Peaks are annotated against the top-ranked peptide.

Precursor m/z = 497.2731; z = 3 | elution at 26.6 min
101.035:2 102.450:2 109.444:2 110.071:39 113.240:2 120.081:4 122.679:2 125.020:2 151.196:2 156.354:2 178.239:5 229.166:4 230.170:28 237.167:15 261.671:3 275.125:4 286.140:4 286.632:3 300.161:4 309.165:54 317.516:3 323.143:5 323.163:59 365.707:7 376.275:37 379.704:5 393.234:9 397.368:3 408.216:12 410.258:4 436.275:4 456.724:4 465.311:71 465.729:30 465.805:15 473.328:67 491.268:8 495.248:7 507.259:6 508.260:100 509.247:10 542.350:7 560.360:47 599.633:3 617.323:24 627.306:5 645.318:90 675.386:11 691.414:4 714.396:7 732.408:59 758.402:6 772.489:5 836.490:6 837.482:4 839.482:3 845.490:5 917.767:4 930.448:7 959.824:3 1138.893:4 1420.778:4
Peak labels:
y1	376.275
y2	473.328
y2++	237.167
y3	560.360
y4	675.386
y5	732.408
y6	845.490
b1	393.234
b2	508.260
b3	645.318
b3++	323.163
b4	758.402
b4++	379.704
b5++	408.216
b6	930.448
b6++	465.729
b7++	509.247
y3-H2O	542.350
y5-H2O	714.396
b3-H2O	627.306
b6-H2O++	456.724
a3	617.323
prec-H2O+++	491.268
LGD internal	286.140
imm. H	110.071
cleaved tag	230.170
Possible identities:
1. [TMT6plex]-YDHLGDSPK[TMT6plex] - confident
Modifications: a TMT 6/10/11-plex tag on the N-terminus and a TMT 6/10/11-plex tag on K9; Matched intensity: 73%; From protein: NADH-ubiquinone oxidoreductase 75 kDa subunit, mitochondrial (NDUFS1, A0ABI7ZB33); Residues: 406-414; Species: Felis catus; Observed mass: 1488.797 Da; Order not shown by the fragments: none

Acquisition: The analysed material came from Felis catus. Sample details: material: kidney medulla. Cleaved with trypsin. These spectra were measured on Orbitrap Fusion Lumos.